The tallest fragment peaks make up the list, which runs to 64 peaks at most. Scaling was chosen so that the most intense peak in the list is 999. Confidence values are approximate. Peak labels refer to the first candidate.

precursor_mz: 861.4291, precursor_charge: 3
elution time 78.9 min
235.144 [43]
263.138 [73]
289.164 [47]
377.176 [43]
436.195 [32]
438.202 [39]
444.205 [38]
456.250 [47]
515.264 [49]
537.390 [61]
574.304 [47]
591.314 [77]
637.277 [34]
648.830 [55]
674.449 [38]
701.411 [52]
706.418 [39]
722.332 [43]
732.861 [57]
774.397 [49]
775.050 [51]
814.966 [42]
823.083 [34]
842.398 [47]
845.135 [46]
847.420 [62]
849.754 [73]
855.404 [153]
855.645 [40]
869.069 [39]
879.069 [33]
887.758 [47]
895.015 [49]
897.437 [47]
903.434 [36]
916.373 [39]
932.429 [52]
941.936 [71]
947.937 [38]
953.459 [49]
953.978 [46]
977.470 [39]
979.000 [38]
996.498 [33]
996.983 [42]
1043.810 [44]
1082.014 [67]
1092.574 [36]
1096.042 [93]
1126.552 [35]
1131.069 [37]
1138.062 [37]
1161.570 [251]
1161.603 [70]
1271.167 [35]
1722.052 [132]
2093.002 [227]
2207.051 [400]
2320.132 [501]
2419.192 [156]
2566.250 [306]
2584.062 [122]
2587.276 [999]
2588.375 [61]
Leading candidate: unidentified

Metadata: Origin (species): Flavobacterium johnsoniae. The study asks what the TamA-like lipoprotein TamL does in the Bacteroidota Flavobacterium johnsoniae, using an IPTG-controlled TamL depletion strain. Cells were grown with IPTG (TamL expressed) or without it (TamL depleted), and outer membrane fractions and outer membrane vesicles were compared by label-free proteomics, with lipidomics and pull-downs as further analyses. Sample conditions: medium: CYE medium. Cleavage enzyme: trypsin. The mass spectrometer was timsTOF Pro.